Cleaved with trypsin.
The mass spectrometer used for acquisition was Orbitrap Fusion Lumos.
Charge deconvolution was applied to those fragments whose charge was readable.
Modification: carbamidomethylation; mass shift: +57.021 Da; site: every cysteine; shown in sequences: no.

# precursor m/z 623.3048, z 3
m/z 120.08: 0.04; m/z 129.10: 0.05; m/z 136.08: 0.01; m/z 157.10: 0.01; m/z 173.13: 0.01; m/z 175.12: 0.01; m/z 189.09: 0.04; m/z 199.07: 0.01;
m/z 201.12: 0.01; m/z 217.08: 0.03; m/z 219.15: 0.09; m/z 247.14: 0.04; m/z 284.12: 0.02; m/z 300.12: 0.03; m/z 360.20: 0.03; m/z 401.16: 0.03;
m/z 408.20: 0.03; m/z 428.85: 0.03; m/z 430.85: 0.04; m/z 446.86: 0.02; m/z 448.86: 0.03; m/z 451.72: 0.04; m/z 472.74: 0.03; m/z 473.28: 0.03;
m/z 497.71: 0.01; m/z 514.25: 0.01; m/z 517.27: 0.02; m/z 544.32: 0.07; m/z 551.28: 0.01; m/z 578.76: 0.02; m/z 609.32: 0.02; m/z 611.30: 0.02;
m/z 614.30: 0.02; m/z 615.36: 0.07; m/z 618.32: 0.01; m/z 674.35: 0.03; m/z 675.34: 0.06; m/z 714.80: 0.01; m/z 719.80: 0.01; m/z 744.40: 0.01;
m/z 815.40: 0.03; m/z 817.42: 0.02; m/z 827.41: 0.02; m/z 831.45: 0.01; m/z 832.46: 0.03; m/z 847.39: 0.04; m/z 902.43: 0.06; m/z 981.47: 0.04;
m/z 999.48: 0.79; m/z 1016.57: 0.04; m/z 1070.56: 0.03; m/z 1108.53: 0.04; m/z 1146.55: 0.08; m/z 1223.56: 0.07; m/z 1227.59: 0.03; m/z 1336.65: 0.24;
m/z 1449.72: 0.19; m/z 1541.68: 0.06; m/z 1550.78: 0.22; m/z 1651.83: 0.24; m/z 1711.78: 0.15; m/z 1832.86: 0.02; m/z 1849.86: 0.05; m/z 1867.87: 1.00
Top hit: DTTTIIDGVGEEAAIQGR + a sodium ion in place of a proton (+21.982 Da) (site open) (prob. 90%)
Observed mass: 1866.893 Da
Fragment annotation: 175.12 is y1 | 189.09 is a2 | 199.07 is b2-H2O | 217.08 is b2 | 300.12 is b3-H2O | 360.20 is y3 | 401.16 is b4-H2O | 473.28 is y4 | 514.25 is b5-H2O | 544.32 is y5 | 551.28 is y16+++ | 615.36 is y6 | 744.40 is y7 | 817.42 is y16-H2O++ | 1108.53 is y11 | 1223.56 is y12 | 1336.65 is y13 | 1449.72 is y14 | 1550.78 is y15 | 1651.83 is y16